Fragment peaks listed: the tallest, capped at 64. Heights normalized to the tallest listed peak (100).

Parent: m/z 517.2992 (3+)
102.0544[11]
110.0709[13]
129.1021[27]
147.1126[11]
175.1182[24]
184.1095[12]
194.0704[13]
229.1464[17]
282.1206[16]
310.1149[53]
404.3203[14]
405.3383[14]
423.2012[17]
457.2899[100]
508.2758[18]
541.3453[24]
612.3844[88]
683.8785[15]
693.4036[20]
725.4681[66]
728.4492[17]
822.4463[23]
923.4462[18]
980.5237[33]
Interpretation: ALRPPSAESALPGKR
Confidence: very likely
Modified residues: none | Explained intensity: 40% | Bond coverage: 6 of 14 | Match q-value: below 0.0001 | Protein's organism: Toxoplasma gondii | Measured neutral mass: 1548.876 Da | Residues the ladder does not order: A1-P5, S6-A7, S9-A10, P12-K14
What each peak is: 175.1182 y1 +R, 457.2899 y4 +PGK, 229.1464 y4(2+), 728.4492 y7 +SAL, 508.2758 y10(2+) +SAE, 693.4036 b7, 822.4463 b8 +E, 980.5237 b10 +SA, 102.0544 imm(E)

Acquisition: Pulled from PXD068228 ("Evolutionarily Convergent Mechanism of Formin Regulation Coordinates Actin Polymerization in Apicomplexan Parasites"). The analysed material came from Toxoplasma gondii ME49. Experimental condition: strain: ME49; extract: in-gel tryptic digest. Proteins were proteolysed with trypsin. Instrument | Orbitrap Eclipse.